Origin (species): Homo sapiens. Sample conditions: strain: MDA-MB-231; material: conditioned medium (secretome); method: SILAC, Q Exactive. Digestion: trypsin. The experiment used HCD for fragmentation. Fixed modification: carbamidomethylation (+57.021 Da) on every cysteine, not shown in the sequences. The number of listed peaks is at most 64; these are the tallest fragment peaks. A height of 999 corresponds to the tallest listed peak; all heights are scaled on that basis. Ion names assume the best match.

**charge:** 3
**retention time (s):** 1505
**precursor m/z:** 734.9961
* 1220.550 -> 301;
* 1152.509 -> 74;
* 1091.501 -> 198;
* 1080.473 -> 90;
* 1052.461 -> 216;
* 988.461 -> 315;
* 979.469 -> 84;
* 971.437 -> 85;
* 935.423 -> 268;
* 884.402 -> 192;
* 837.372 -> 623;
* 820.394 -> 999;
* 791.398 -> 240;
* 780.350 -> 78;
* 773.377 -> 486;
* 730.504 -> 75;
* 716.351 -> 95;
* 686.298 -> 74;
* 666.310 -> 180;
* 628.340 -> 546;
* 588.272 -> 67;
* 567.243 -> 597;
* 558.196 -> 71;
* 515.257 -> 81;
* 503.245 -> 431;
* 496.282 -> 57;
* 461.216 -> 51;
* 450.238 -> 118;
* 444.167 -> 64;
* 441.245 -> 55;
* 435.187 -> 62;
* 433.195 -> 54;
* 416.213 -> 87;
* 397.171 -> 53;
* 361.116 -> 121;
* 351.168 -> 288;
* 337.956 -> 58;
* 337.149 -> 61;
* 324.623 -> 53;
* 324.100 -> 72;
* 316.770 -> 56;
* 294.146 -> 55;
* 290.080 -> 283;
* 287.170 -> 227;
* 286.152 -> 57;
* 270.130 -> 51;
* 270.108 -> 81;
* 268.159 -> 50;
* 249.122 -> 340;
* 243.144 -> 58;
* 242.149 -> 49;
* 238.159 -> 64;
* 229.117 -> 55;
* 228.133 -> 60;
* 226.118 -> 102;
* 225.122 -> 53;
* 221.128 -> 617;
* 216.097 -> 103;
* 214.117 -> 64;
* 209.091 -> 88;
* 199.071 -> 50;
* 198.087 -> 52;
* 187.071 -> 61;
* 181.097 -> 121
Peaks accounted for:
y2 +M(+15.99)K 294.146
y3 +G 351.168
y5 +SE 567.243
y6 +V 666.310
y7 +N 780.350
y8 +G 837.372
y10 +SQ 1052.461
b2 +NK 243.144
b5 +GTN 515.257
b6 +I 628.340
b7 +Y 791.398
b9 +CE 1080.473
y3-CH4SO 287.170
y4-CH4SO 416.213
y5-CH4SO 503.245
y7-CH4SO 716.351
y8-CH4SO 773.377
y10-CH4SO 988.461
b2-NH3 226.118
b5-H2O++ 249.122
internal CEA 361.116
Possible sequences: {"NKGTNIYCEASQGNVSEGM(+15.99)K": "very high, 99%"}
Formula: C88H143N27O35S2; Precursor error: -0.8 ppm; Explained intensity: 50%; Protein match: Oncostatin-M-specific receptor subunit beta (OSMR, Q99650); Protein positions: 208-227; Protein's organism: Homo sapiens; Order not fixed by the main ion series: N1-K2, G3-N5, C8-E9, S11-Q12, S16-E17, M19-K20